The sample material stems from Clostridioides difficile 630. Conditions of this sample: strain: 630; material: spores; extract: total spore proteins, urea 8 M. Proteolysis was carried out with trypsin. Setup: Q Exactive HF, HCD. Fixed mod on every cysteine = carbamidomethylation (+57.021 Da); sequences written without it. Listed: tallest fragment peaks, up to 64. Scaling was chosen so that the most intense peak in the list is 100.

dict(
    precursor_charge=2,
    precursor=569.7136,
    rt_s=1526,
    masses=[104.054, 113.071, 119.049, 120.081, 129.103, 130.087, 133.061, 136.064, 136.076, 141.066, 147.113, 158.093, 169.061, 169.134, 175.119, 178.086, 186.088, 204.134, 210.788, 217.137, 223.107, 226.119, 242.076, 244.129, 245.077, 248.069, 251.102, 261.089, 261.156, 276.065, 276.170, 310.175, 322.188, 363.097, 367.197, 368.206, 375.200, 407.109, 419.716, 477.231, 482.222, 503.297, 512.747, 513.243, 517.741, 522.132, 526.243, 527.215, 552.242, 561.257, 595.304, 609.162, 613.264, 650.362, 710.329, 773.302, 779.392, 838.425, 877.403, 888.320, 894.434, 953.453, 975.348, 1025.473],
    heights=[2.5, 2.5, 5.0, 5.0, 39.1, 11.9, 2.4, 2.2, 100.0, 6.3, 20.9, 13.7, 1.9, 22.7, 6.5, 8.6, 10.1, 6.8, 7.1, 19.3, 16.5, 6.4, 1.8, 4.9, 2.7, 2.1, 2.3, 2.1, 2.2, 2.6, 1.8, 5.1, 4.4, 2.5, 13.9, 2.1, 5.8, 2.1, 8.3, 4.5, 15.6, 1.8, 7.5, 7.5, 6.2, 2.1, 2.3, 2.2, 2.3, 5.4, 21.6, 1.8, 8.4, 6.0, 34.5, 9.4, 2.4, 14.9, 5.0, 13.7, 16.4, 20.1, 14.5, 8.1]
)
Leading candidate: YSDCMDYGK, 99%
Molecular formula: C47H67N11O18S2
Theoretical neutral mass: 1137.4107 Da
Share of listed intensity explained: 45%
Source protein: ATP/GTP-binding protein (CD630_32980, Q180E2)
Organism: Clostridioides difficile
Neutral mass: 1137.413 Da
Matched peaks:
imm(M)	104.054
y1-H2O	129.103
y1-NH3	130.087
imm(Y)	136.076
y1	147.113
y2	204.134
a2	223.107
b2	251.102
int. SDC	363.097
y3	367.197
y4	482.222
int. DCMD	522.132
y5	613.264
y6	773.302
y7	888.320
y8	975.348
Another precursor seems to contribute: NADKDICFR (2+), giving y1 175.119, b2 186.088, y2 322.188, y4 595.304, y5 710.329, y6 838.425, y7 953.453